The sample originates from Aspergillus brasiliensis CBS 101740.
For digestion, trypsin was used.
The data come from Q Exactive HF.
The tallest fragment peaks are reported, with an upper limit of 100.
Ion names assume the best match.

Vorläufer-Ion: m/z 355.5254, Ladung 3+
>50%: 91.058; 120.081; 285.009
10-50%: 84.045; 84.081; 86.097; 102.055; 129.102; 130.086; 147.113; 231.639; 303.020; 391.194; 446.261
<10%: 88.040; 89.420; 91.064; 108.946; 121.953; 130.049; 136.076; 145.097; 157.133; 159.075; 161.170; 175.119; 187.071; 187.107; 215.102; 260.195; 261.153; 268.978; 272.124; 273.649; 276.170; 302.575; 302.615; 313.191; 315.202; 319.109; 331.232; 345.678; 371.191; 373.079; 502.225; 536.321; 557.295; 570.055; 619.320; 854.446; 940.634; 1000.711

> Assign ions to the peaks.
* 84.045 = immonium E-H2O
* 84.081 = immonium K-NH3
* 86.097 = immonium L/I
* 88.040 = immonium D
* 102.055 = immonium E
* 120.081 = immonium F
* 129.102 = y1-H2O
* 130.086 = y1-NH3
* 147.113 = y1
* 260.195 = y2
* 276.170 = b2
* 331.232 = y3
* 391.194 = b3
* 446.261 = y4
* 557.295 = y5-H2O

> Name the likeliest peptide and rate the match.
1. FKDVEDAIK [confident]

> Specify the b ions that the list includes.
b2 and b3.

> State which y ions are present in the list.
y1, y2, y3 and y4.